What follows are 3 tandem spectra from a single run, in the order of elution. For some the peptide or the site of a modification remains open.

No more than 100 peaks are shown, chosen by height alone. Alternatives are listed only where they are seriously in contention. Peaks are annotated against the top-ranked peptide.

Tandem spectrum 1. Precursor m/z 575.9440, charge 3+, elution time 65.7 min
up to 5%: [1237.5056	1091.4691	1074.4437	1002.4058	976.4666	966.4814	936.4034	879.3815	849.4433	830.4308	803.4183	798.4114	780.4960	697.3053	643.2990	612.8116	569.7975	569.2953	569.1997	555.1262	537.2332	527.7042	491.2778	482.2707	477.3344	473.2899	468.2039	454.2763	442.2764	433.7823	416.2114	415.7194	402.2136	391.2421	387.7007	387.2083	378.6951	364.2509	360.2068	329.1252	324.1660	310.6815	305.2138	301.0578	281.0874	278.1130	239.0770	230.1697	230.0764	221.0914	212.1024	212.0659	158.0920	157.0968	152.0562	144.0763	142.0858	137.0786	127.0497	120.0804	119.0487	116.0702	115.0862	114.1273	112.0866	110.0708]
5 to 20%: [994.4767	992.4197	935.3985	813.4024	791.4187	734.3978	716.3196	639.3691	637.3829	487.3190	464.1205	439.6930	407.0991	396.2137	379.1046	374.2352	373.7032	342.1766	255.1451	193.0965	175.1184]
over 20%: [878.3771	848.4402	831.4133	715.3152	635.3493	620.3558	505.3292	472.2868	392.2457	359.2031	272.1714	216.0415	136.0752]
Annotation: 175.1184 y1 | 272.1714 y2 | 359.2031 y3 | 472.2868 y4 | 635.3493 y5 | 878.3771 y6 | 439.6930 y6++ | 935.3985 y7 | 468.2039 y7++ | 992.4197 y8 | 392.2457 b1 | 505.3292 b2 | 620.3558 b3 | 734.3978 b4 | 791.4187 b5 | 848.4402 b6 | 1091.4691 b7 | 158.0920 y1-NH3 | 255.1451 y2-NH3 | 342.1766 y3-NH3 | 454.2763 y4-H2O | 487.3190 b2-H2O | 830.4308 b6-H2O | 831.4133 b6-NH3 | 1074.4437 b7-NH3 | 1237.5056 b8-NH3 | 364.2509 a1 | 477.3344 a2 | 230.0764 int. DN | 301.0578 int. GY(ph) | 379.1046 int. Y(ph)Y-CO | 407.0991 int. Y(ph)Y | 464.1205 int. GY(ph)Y | 112.0866 imm R-NH3 | 136.0752 imm Y | 216.0415 imm Y(ph) | 305.2138 cleaved tag | 137.0786 imm Y iso1 | 360.2068 y3 iso1 | 473.2899 y4 iso1 | 849.4433 b6 iso1 | 879.3815 y6 iso1 | 936.4034 y7 iso1
Best hit: (tmtpro)-SLDNGGY(ph)YISPR (confidence 0.70); else (tmtpro)-SLDNGGYY(ph)ISPR (confidence 0.25)
Taxon: Homo sapiens

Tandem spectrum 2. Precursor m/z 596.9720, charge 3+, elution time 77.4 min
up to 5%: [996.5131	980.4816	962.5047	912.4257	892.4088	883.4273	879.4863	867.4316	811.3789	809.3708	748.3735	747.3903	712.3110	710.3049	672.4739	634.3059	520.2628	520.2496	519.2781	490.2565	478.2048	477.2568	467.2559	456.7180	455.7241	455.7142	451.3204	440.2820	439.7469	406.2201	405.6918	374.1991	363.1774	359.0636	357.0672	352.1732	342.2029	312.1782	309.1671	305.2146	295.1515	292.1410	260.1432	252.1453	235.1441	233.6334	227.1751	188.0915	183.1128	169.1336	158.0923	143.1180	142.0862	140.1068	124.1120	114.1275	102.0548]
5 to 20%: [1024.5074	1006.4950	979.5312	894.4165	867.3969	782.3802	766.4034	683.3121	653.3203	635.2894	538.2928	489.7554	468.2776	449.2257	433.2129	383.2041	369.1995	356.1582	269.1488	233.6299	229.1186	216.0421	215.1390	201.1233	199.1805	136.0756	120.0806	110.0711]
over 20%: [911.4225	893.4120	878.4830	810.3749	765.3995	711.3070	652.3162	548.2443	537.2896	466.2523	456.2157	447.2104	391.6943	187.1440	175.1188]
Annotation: 175.1188 y1 | 312.1782 y2 | 369.1995 y3 | 466.2523 y4 | 233.6299 y4++ | 537.2896 y5 | 269.1488 y5++ | 652.3162 y6 | 765.3995 y7 | 383.2041 y7++ | 878.4830 y8 | 439.7469 y8++ | 979.5312 y9 | 548.2443 b1 | 711.3070 b2 | 810.3749 b3 | 911.4225 b4 | 1024.5074 b5 | 158.0923 y1-NH3 | 295.1515 y2-NH3 | 352.1732 y3-NH3 | 449.2257 y4-NH3 | 520.2628 y5-NH3 | 634.3059 y6-H2O | 635.2894 y6-NH3 | 747.3903 y7-H2O | 748.3735 y7-NH3 | 374.1991 y7-H2O++ | 962.5047 y9-NH3 | 893.4120 b4-H2O | 1006.4950 b5-H2O | 520.2496 a1 | 683.3121 a2 | 782.3802 a3 | 883.4273 a4 | 996.5131 a5 | 183.1128 int. VT-H2O | 187.1440 int. TI-CO | 199.1805 int. II-CO | 201.1233 int. VT | 215.1390 int. TI | 227.1751 int. II | 229.1186 int. ID | 292.1410 int. PGH | 342.2029 int. IID | 363.1774 int. APGH | 110.0711 imm H | 136.0756 imm Y | 216.0421 imm Y(ph) | 305.2146 cleaved tag | 467.2559 y4 iso1 | 538.2928 y5 iso1 | 653.3203 y6 iso1 | 712.3110 b2 iso1 | 766.4034 y7 iso1 | 811.3789 b3 iso1 | 879.4863 y8 iso1 | 894.4165 b4-H2O iso1 | 912.4257 b4 iso1
Best hit: (tmtpro)-Y(ph)YVTIIDAPGHR (confidence 0.60); else (tmtpro)-YY(ph)VTIIDAPGHR (confidence 0.40)

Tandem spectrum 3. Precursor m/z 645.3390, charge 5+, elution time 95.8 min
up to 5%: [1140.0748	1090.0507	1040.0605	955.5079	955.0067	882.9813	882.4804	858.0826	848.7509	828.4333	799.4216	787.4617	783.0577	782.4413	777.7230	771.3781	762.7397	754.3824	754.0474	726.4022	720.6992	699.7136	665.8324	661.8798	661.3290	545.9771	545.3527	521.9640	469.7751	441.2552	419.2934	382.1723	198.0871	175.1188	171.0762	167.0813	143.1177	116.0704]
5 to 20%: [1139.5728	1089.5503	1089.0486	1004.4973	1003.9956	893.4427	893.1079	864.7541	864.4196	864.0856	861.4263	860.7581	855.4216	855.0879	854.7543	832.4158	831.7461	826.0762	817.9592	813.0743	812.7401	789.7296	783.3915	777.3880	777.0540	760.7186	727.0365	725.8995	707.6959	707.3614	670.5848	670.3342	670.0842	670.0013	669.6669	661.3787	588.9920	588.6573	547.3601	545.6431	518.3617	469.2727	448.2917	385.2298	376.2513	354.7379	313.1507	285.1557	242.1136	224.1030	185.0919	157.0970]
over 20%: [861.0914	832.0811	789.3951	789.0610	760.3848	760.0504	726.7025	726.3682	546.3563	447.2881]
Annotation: 175.1188 y1 | 354.7379 y3++ | 469.2727 y5++ | 661.3787 y8++ | 441.2552 y8+++ | 725.8995 y9++ | 782.4413 y10++ | 521.9640 y10+++ | 817.9592 y11++ | 545.6431 y11+++ | 882.4804 y12++ | 588.6573 y12+++ | 1003.9956 y13++ | 669.6669 y13+++ | 707.3614 y14+++ | 1089.0486 y15++ | 726.3682 y15+++ | 1139.5728 y16++ | 760.0504 y16+++ | 789.0610 y17+++ | 812.7401 y18+++ | 831.7461 y19+++ | 860.7581 y20+++ | 893.1079 y21+++ | 376.2513 b1 | 447.2881 b2 | 546.3563 b3 | 787.4617 b6 | 419.2934 a2 | 518.3617 a3 | 157.0970 int. PS-CO | 167.0813 int. PS-H2O | 185.0919 int. PS | 224.1030 int. PSG-H2O | 242.1136 int. PSG | 313.1507 int. PSGA | 448.2917 b2 iso1 | 469.7751 y5++ iso1 | 545.9771 y11+++ iso1 | 547.3601 b3 iso1 | 588.9920 y12+++ iso1 | 661.8798 y8++ iso1 | 670.0013 y13+++ iso1 | 670.3342 y13+++ iso2 | 707.6959 y14+++ iso1 | 726.4022 y9++ iso1 | 726.7025 y15+++ iso1 | 727.0365 y15+++ iso2 | 760.3848 y16+++ iso1 | 760.7186 y16+++ iso2 | 789.3951 y17+++ iso1 | 789.7296 y17+++ iso2 | 813.0743 y18+++ iso1 | 832.0811 y19+++ iso1 | 832.4158 y19+++ iso2 | 861.0914 y20+++ iso1 | 861.4263 y20+++ iso2 | 882.9813 y12++ iso1 | 893.4427 y21+++ iso1 | 1004.4973 y13++ iso1 | 1089.5503 y15++ iso1 | 1090.0507 y15++ iso2 | 1140.0748 y16++ iso1
Best hit: (tmtpro)-AAVPSGASTGIY(ph)EALELRDNDK(tmtpro)TR (confidence 0.99)
Formula: C123[13C]14H227N34[15N]4O48P
Precursor mass error: +0.2 ppm
Intensity explained: 79%
Bond coverage: 19 of 23
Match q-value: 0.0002
Taxon: Homo sapiens

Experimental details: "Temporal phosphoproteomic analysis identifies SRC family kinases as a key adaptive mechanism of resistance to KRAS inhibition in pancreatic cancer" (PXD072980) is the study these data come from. The sample analysed here came from Homo sapiens. Sample details: material: pancreatic cancer cells. Protein cleavage by trypsin. Mass spectrometer Orbitrap Exploris 480, fragmentation HCD.